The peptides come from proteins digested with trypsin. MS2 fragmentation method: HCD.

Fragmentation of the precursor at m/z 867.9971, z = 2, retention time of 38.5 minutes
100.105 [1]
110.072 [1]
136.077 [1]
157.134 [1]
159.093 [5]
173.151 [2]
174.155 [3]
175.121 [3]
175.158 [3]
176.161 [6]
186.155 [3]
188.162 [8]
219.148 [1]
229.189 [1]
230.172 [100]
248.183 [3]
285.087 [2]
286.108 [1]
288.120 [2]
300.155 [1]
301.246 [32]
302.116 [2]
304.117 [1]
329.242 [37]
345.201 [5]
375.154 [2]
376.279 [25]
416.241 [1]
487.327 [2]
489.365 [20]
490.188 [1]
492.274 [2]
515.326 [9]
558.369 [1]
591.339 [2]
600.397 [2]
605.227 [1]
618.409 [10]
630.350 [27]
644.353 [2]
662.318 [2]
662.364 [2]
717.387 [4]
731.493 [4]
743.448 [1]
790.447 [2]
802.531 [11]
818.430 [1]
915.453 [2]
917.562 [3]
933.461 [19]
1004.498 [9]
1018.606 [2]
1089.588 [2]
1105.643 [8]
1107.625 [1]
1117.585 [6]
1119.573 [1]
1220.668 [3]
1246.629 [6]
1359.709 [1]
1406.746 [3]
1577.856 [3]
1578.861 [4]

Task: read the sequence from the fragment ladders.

For precursor m/z 867.9971 and charge 2+: neutral mass 1733.980 Da.

y-ion series, C-terminus onward, starting at 19.018 (water plus a proton):
y1 376.279: +357.261 = K(+229.16)
y2 489.365: +113.086 = L/I
y3 618.409: +129.044 = E
y4 731.493: +113.084 = L/I
y5 802.531: +71.038 = A
y6 917.562: +115.031 = D
y7 1018.606: +101.044 = T
y8 1105.643: +87.037 = S
y9 1220.668: +115.025 = D
y10 1406.746: +186.078 = W
Remaining mass between the last y ion and MH+: 328.24 = V with the terminal +229.16

b series read N-terminus first; origin at a proton (1.007):
b1 329.242: +328.235 = V with the terminal +229.16
b2 515.326: +186.084 = W
b3 630.350: +115.024 = D
b4 717.387: +87.037 = S
b5 818.430: +101.043 = T
b6 933.461: +115.031 = D
b7 1004.498: +71.037 = A
b8 1117.585: +113.087 = L/I
b9 1246.629: +129.044 = E
b10 1359.709: +113.080 = L/I
Delta (MH+ - H2O - last b): 357.27 = K(+229.16)

The match is the peptide (+229.16)-VWDSTDALELK(+229.16). Its calculated mass is 1733.961 Da. The masses do not tell L from I, so that choice is not read from the ladders.

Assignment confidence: 0.99
Peak assignments: 230.172 [tag ion] | 329.242 [b1] | 301.246 [a1] | 630.350 [b3] | 376.279 [y1] | 489.365 [y2] | 933.461 [b6] | 802.531 [y5] | 618.409 [y3] | 515.326 [b2] | 1004.498 [b7] | 1105.643 [y8] | 1117.585 [b8] | 1246.629 [b9] | 159.093 [immonium W] | 731.493 [y4] | 717.387 [b4] | 1406.746 [y10] | 917.562 [y6] | 1220.668 [y9] | 375.154 [int(STDA)] | 487.327 [a2] | 915.453 [b6-H2O] | 1018.606 [y7] | 1089.588 [a8] | 600.397 [y3-H2O] | 288.120 [int(TDA)] | 302.116 [int(WD)] | 818.430 [b5] | 304.117 [int(DST)] | 1359.709 [b10] | 286.108 [int(DST-H2O)]